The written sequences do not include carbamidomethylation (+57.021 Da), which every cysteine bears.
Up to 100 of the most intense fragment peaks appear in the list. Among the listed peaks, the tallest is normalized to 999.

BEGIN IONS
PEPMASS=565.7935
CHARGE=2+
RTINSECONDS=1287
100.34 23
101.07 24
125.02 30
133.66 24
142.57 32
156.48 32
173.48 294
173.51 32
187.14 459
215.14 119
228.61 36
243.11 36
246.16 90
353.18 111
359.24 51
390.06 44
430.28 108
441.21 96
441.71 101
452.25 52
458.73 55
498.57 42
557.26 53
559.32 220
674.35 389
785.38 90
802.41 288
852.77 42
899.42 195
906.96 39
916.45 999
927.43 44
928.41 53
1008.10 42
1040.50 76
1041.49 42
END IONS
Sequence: TLNQDEAIAR
Reliability: confident
Other contenders: none found
Chemical formula: C46H79N15O18
Calculated mass: 1129.5728 Da
Intensity explained: 70%
Cleavages seen: 7 of 9
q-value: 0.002
From protein: Heat shock protein Pss1 (pss1, B6K708)
Residues: 367-376
Species: Schizosaccharomyces japonicus
Specificity: one end was not made by the enzyme
Assignments: 246.16 (y2), 359.24 (y3), 430.28 (y4), 559.32 (y5), 674.35 (y6), 802.41 (y7), 916.45 (y8), 458.73 (y8 2+), 215.14 (b2), 785.38 (y7-NH3), 899.42 (y8-NH3), 187.14 (a2), 243.11 (int. NQ), 101.07 (imm(Q))

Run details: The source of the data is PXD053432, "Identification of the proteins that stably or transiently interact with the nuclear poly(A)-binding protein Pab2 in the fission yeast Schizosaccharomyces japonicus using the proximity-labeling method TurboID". Origin (species): Schizosaccharomyces japonicus. The proteins underwent trypsin digestion. The mass spectrometer used was Orbitrap Fusion, with HCD as the fragmentation method.